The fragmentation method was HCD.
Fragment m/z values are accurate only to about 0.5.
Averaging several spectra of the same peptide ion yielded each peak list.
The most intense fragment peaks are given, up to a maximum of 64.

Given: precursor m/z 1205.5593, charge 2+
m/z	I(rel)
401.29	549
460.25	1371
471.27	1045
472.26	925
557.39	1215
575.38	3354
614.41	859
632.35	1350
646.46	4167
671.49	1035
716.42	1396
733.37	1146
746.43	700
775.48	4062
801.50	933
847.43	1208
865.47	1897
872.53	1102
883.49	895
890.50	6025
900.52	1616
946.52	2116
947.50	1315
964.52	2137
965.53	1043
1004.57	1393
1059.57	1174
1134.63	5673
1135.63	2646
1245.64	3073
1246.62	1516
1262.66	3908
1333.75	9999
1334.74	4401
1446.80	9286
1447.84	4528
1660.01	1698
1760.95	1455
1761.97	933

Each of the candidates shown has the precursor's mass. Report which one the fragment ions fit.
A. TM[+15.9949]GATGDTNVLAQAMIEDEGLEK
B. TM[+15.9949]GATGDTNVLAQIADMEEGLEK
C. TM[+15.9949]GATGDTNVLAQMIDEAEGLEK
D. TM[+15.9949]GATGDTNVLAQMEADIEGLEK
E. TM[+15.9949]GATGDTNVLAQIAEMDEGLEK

C

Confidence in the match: 99%
Annotation:
b5-18 460.25
y5-18 557.39
y5 575.38
b7-18 632.35
y6 646.46
b8-18 733.37
y7 775.48
b9-18 847.43
b9 865.47
y8-18 872.53
y8 890.50
b10-18 946.52
b10 964.52
b10 iso1 965.53
b11-18 1059.57
y10 1134.63
y10 iso1 1135.63
y11-17 1245.64
y11-17 iso1 1246.62
y11 1262.66
y12 1333.75
y12 iso1 1334.74
y13 1446.80
y13 iso1 1447.84
y15 1660.01
y16 1760.95
y16 iso1 1761.97